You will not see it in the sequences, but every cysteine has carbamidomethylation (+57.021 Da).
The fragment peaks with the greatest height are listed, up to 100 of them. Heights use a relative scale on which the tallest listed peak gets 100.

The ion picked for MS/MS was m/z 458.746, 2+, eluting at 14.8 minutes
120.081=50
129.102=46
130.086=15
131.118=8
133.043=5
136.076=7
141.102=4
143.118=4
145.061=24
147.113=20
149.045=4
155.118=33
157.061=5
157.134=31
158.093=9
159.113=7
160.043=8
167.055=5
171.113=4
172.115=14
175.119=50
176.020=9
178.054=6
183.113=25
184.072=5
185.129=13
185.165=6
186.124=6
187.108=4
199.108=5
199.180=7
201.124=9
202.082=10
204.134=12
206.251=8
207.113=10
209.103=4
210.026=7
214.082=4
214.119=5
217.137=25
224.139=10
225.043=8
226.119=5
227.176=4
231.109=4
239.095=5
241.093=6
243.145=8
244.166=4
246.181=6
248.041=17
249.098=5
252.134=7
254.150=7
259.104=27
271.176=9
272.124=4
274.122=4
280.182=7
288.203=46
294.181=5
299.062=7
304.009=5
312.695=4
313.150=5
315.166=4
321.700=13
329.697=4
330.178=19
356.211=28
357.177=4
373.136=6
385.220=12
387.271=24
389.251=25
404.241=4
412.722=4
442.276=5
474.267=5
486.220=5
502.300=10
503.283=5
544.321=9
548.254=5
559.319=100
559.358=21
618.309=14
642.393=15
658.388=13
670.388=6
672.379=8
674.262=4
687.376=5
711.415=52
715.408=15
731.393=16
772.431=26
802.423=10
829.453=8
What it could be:
  SGGGVGDVLR [99%]
PTMs: none | Elemental formula: C37H65N13O14 | Monoisotopic mass: 915.4774 Da | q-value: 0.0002 | Organism: Homo sapiens | Precursor neutral mass: 915.477 Da | Order not fixed by the main ion series: none
Ions assigned: 145.06 b2, 158.09 y1-NH3, 175.12 y1, 184.07 b3-H2O, 202.08 b3, 214.12 internal-GGV, 231.11 a4, 241.09 b4-H2O, 259.10 b4, 271.18 y2-NH3, 272.12 internal-VGD, 288.20 y2, 329.70 y6++, 387.27 y3, 502.30 y4, 559.32 y5, 658.39 y6, 715.41 y7, 772.43 y8, 829.45 y9

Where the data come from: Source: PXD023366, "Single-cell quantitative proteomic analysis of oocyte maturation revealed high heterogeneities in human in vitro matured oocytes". Sample species: Homo sapiens. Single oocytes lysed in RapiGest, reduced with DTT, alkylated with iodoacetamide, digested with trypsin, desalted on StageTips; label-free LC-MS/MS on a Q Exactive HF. Conditions of this sample: material: oocyte (single cell); time: metaphase II; treatment: in vivo maturation. The enzyme used for digestion was trypsin. MS2 spectra: HCD, acquired on Q Exactive HF.